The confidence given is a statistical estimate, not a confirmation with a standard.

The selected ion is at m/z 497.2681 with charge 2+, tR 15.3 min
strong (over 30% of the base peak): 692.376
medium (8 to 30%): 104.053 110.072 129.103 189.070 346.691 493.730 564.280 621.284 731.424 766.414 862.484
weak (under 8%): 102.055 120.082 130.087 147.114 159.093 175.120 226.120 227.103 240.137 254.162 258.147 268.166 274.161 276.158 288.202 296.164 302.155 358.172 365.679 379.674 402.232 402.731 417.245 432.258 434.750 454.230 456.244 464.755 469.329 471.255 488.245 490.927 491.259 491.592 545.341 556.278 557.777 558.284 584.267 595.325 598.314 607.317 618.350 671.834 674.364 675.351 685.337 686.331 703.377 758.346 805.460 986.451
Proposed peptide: MGIPYREK
Confidence in the match: 90%
Molecular formula: C44H72N12O12S
Intensity explained: 52%
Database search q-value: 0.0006
Ions assigned: 102.055 = Imm-E, 104.053 = Imm-M, 129.103 = y1-H2O, 130.087 = y1-NH3, 147.114 = y1, 189.070 = b2, 258.147 = y2-H2O, 268.166 = int. GIP, 274.161 = a3, 276.158 = y2, 302.155 = b3, 346.691 = y5++, 432.258 = y3, 595.325 = y4, 674.364 = y5-H2O, 675.351 = y5-NH3, 692.376 = y5, 805.460 = y6, 862.484 = y7
Probably mixed in: RAMFDHLDKVEK (3+, m/z 496.93): 618.350 = y5, 621.284 = b5, 758.346 = b6, 986.451 = b8

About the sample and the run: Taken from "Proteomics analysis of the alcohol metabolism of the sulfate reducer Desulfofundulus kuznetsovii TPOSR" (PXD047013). The sample was prepared from Desulfofundulus sp. TPOSR. The sample: strain: TPOSR (DSM 110707); genome: GCF_011393055.1; material: cells; treatment: lactate (20 mM) as electron donor; time: mid-exponential phase. The protease used was trypsin. Mass spectrometer Orbitrap Exploris 480, fragmentation HCD.